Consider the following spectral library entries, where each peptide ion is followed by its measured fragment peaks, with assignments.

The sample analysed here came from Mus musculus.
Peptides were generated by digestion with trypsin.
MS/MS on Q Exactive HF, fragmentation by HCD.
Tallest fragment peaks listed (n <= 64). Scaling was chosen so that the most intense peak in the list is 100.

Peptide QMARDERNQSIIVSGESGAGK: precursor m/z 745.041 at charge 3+
102.055;4 = E immonium
129.102;28 = y1-H2O
130.086;10 = y1-NH3
147.113;18 = y1
186.123;9 = y2-H2O
186.251;5
186.335;8
186.352;7
186.371;4
204.134;41 = y2
213.658;12
246.181;8
275.172;10 = y3
332.193;8 = y4
345.250;4
383.193;13
401.205;10
411.225;4
419.226;20 = y5
432.283;8
454.266;3
464.250;3
472.274;4
482.262;29
500.271;14 = y11-H2O++
503.319;10
565.263;4 = b9++
581.334;4
591.761;4
599.340;7
602.271;33 = b5
608.788;10
692.320;13 = y8
713.354;3 = b12-NH3++
721.862;10 = b12++
727.440;37
733.037;4
733.358;16
733.703;13
736.351;4
739.038;62 = precursor-H2O+++
739.367;100 = precursor-NH3+++
751.900;3 = y15++
771.394;15 = b13++
791.387;12 = y9
814.909;4 = b14++
815.413;4 = b14++ isotope
816.423;35 = y16++
817.406;5
843.423;11 = b15++
899.438;4 = b16-NH3++
904.471;11 = y10
907.941;29 = b16++
951.464;9 = b17++
966.478;4
979.968;25 = b18++
992.982;4
1001.494;25
1006.493;4 = b19-H2O++
1007.486;8
1015.491;37 = b19++
1030.007;4
1044.001;26 = b20++
1053.007;16
Assignment confidence: very strong

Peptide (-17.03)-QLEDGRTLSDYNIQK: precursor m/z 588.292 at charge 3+
101.072;28 = Q immonium
102.055;72 = E immonium
104.053;13
110.072;41
120.081;60
129.066;11
129.102;69 = y1-H2O
130.086;40 = y1-NH3
136.076;81 = Y immonium
143.118;15
147.113;79 = y1
171.113;12
173.092;12
173.129;13 = internal LS-CO
185.165;20
187.144;36 = internal TL-CO
197.128;100 = a2
199.181;14
200.140;11
201.105;16
201.124;43 = internal LS
204.134;14
213.160;14
213.184;17
215.139;23 = internal TL
225.124;34 = b2
229.119;14
257.161;12 = y2-H2O
258.144;27 = y2-NH3
275.171;21 = y2
278.114;13 = internal YN
388.258;12 = y3
465.922;14
479.757;13
502.298;13 = y4
515.294;12
541.234;17
574.313;10
579.820;12
607.999;11
647.843;17 = y11++
665.361;25 = y5
682.346;13
696.845;16 = y12-NH3++
705.354;66 = y12++
716.380;11
745.352;15
746.395;16
760.875;14 = y13-H2O++
765.362;19 = b7-H2O
769.878;17 = y13++
774.441;11
775.425;12
780.386;17 = y6
783.366;16 = b7
800.401;10
845.465;11
867.421;36 = y7
892.473;14
946.529;21
960.532;20
991.536;10
1022.455;11
1078.563;10
Assignment confidence: very strong

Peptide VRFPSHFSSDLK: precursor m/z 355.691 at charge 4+
103.055;2
110.072;29 = H immonium
112.087;2 = R-NH3 immonium
115.087;3
120.081;100 = b2-NH3++
129.102;30 = y1-H2O
130.086;23 = y1-NH3
138.066;2
147.113;33 = y1
185.104;4
197.128;3
201.123;4
208.072;2
213.865;2
225.098;9 = internal SH
235.106;3 = internal FS
237.134;2
239.150;40 = b2-NH3
242.186;5 = y2-H2O
256.177;25 = b2
257.139;2 = internal HF-CO
260.197;33 = y2
285.010;11
285.133;3 = internal HF
290.098;2 = internal SSD
299.167;4
304.140;2
313.162;3
339.695;5
348.701;13
353.693;5 = b6-H2O++
362.698;12 = b6++
372.166;3 = internal SHF
375.225;3 = y3
375.250;3 = a3
386.701;2
403.245;10 = b3
417.210;4 = y7++
419.749;2
422.233;4
436.231;5 = b7++
460.729;4 = y8++
462.254;3 = y4
470.743;8 = b8-H2O++
479.749;5 = b8++
488.260;3 = internal RFPS
505.253;4
509.253;3 = y9++
509.762;2
514.260;3 = b9-H2O++
522.239;3
531.244;5
549.289;7 = y5
569.321;2 = b5-H2O
574.225;3
587.332;8 = b5
613.351;4
625.327;4
661.260;4
678.347;2 = y6-H2O
696.359;10 = y6
724.391;9 = b6
758.314;4
920.450;2 = y8
Assignment confidence: very strong